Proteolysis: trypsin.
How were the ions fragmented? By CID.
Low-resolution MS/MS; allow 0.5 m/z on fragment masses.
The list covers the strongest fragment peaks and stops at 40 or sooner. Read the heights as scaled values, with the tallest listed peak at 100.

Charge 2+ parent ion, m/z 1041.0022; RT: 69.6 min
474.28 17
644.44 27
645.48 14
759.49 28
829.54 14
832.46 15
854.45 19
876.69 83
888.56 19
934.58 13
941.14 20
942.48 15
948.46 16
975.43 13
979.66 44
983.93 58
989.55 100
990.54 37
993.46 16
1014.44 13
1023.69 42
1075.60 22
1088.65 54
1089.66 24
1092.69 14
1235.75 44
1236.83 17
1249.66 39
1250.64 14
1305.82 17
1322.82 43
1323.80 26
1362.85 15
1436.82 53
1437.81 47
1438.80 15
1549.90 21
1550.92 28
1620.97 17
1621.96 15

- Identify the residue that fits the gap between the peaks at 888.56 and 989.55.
  Between the peaks lies a gap of 100.99, matching threonine (T), for which the residue mass is 101.05.

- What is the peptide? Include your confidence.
  SQNMALNSFVTEDGLELGR
Certainty: confident
Not ruled out: n/a

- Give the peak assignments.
  - y4, 474.28
- y6, 644.44
- b7 or y7, 759.49
- b8-NH3, 829.54
- y16^2, 876.69
- y8, 888.56
- y9, 989.55
- y9 M+1, 990.54
- b9, 993.46
- b10-NH3, 1075.60
- y10, 1088.65
- y10 M+1, 1089.66
- b10, 1092.69
- y11, 1235.75
- y11 M+1, 1236.83
- y12-NH3 or b12-NH3, 1305.82
- y12, 1322.82
- y12 M+1, 1323.80
- y13, 1436.82
- y14, 1549.90
- y15, 1620.97
- y15 M+1, 1621.96

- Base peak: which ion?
  The identity of the m/z 989.55 peak is y9: the last 9 residues (TEDGLELGR), charge 1+.